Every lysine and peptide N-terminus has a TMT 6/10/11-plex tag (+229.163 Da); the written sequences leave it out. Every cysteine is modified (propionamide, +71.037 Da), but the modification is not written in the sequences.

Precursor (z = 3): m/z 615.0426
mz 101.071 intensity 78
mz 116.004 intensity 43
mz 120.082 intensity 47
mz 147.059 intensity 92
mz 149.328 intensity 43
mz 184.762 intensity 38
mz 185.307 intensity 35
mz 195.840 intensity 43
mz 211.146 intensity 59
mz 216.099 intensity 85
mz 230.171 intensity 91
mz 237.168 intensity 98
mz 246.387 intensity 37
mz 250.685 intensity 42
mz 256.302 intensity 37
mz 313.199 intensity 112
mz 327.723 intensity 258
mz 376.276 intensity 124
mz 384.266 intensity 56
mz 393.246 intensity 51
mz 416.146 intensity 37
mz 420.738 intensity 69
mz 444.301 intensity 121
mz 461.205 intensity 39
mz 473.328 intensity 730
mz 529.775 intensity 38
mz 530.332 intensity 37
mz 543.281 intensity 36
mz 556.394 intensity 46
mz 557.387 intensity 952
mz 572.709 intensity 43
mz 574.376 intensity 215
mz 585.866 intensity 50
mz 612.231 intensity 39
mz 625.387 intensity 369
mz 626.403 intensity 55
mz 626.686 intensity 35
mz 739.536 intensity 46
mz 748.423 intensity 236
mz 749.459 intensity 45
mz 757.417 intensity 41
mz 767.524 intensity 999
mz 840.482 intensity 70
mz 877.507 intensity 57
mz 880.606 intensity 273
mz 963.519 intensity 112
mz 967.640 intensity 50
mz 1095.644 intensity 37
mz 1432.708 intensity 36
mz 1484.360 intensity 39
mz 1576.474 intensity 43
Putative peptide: TIIPLISQCTPK (0.99)
Chemical formula: C78[13C]8H149N17[15N]2O22S | Calculated mass: 1842.1054 Da | Precursor mass error: +0.3 ppm | Share of listed intensity explained: 65% | Bond coverage: 9 of 11 | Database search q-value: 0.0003 | Organism: Mus musculus | Measured neutral mass: 1842.106 Da
Matched peaks: 376.276 y1 | 473.328 y2 | 237.168 y2²⁺ | 574.376 y3 | 748.423 y4 | 963.519 y6 | 444.301 b2 | 557.387 b3 | 767.524 b5 | 880.606 b6 | 967.640 b7 | 211.146 internal IP | 216.099 internal SQ | 101.071 imm. Q | 230.171 intact tag

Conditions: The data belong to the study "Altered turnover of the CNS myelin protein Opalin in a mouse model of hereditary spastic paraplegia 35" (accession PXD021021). In terms of species, the sample is from Mus musculus. Recorded for this sample: material: brain myelin; mixed conditions: wild type and FA2H knockout at 6, 13 and 17 months. Digestion was done with trypsin. Mass spectrometer: LTQ Orbitrap Velos. The peak lists were processed by MaxQuant, which moves fragments of known charge to their 1+ m/z.